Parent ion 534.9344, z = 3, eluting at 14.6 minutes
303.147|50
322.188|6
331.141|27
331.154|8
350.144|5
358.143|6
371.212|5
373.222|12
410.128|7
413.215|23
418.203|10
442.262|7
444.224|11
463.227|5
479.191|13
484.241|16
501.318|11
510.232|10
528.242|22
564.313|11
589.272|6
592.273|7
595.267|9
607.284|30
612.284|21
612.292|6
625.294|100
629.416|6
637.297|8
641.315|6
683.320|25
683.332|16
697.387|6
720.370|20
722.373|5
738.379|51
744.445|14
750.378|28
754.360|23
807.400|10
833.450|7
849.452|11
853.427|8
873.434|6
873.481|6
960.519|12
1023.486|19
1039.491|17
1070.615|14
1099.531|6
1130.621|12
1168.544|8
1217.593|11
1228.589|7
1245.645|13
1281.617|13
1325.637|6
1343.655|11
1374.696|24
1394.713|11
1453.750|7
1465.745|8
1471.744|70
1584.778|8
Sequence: HALLEADVAAH[Carbamidomethyl]QDR
Confidence in the match: fairly confident
Competing matches: none
Monoisotopic mass: 1601.7910 Da | Matched intensity: 22% | Bond coverage: 10 of 13 | Source protein: Spectrin alpha chain, non-erythrocytic 1 (Sptan1, P16546) | Location: 720-733 | Species: Mus musculus | Neutral mass: 1601.781 Da | Residues the ladder does not order: A6-D7, Q12-R14
Fragment matches: b7 = 750.378, y5 = 683.320, y6 = 754.360, y4 = 612.284, y9 = 1039.491, y11 = 1281.617, b5 = 564.313, b8 = 849.452, y12 = 1394.713, y3 = 418.203, y4-NH3 = 595.267, y13 = 1465.745, y7 = 853.427, y10 = 1168.544, b3 = 322.188, y11 2+ = 641.315

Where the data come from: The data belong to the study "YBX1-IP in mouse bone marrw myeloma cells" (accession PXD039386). The sample derives from Mus musculus. Sample details: material: bone marrow myeloma cells; treatment: immunoprecipitation with anti-YBX1 antibody; extract: YBX1 immunoprecipitate, in-gel trypsin digest. Proteolytic enzyme: trypsin. Fragmentation by CID; spectra measured on Q Exactive HF.